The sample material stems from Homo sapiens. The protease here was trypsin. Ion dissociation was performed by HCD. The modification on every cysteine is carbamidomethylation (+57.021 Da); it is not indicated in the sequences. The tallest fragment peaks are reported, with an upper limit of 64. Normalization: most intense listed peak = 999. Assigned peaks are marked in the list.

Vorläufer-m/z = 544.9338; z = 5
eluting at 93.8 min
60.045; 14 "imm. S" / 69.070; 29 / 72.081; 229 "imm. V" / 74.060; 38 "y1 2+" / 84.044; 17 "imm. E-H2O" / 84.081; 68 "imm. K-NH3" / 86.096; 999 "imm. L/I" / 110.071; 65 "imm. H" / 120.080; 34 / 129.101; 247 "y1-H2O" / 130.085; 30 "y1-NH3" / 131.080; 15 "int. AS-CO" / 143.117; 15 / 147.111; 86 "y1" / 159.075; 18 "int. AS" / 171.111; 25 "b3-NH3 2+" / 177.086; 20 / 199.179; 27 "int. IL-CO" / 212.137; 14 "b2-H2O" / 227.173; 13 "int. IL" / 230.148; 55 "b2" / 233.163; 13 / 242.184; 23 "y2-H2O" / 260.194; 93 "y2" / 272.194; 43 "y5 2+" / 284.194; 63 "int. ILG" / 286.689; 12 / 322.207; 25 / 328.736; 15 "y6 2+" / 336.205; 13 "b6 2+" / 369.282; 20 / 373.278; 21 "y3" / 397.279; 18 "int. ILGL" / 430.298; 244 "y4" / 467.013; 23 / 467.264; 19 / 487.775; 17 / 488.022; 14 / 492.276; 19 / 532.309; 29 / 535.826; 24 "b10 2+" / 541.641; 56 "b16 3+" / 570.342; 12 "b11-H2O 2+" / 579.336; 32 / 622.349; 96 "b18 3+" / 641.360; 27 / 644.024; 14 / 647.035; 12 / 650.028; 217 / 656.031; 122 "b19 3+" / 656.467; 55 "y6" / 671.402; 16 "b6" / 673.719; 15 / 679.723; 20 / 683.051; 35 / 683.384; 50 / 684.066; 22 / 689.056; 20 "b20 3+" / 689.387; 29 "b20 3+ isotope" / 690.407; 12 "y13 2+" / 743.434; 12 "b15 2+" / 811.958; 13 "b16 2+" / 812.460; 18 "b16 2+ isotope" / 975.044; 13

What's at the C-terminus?
K, that is, lysine.

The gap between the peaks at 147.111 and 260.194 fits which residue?
Peak-to-peak difference 113.083; matches leucine or isoleucine (L/I), residue mass 113.084.

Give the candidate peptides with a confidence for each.
TKKELASALKSALSGHLETVILGLLK
Match confidence: near certain, 99%

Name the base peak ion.
Ion imm. L/I is the peak at m/z 86.096: the immonium ion of leucine or isoleucine.

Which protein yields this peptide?
Annexin A2 (ANXA2, P07355), residues 79 to 104 (other genes whose proteins hold it: 1).